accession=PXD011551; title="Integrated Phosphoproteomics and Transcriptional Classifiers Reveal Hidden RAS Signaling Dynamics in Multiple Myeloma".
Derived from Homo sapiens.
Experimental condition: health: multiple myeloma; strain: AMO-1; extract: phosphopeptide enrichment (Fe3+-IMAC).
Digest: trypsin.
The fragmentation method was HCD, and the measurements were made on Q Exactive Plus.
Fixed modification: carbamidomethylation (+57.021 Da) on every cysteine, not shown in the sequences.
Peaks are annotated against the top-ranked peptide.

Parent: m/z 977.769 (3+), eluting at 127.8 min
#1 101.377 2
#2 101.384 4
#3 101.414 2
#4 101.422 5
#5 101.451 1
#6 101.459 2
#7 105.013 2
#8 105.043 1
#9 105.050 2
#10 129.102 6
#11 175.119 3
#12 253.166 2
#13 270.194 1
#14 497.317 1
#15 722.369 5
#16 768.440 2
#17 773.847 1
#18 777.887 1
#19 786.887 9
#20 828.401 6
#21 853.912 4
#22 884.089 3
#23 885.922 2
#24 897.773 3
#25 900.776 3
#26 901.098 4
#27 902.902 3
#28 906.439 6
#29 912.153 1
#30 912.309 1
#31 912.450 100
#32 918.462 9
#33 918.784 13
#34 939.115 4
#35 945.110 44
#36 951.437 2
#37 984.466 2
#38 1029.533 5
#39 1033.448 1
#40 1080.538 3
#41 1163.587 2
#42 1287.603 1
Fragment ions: 945.11: p-H3PO4+++, 786.89: y14++, 828.40: y15-H3PO4++, 1029.53: y10+, 722.37: y13++, 175.12: y1+, 1080.54: b12-H3PO4+, 902.90: b17-H3PO4++, 253.17: b2-NH3+, 768.44: b8+, 951.44: b18-H3PO4++, 885.92: y16-H3PO4++, 773.85: b15-H3PO4++, 1287.60: y12+, 270.19: b2+, 1033.45: y19-H3PO4++, 777.89: y14-H2O++, 497.32: b5+
Suggested sequence: LRGAVAAEGAS(+79.97)DT(+79.97)EREEPTESQGLAAR
Probability: 0.90
Mods: phosphorylation on S11 and phosphorylation on T13; Formula: C112H189N37O51P2; Calculated mass: 2930.2808 Da; Matched intensity: 34%; Protein's organism: Homo sapiens; Precursor neutral mass: 2930.285 Da; Order taken from the database: L1-R2, G3-V5, A6-E8, G9-T13, P18-A26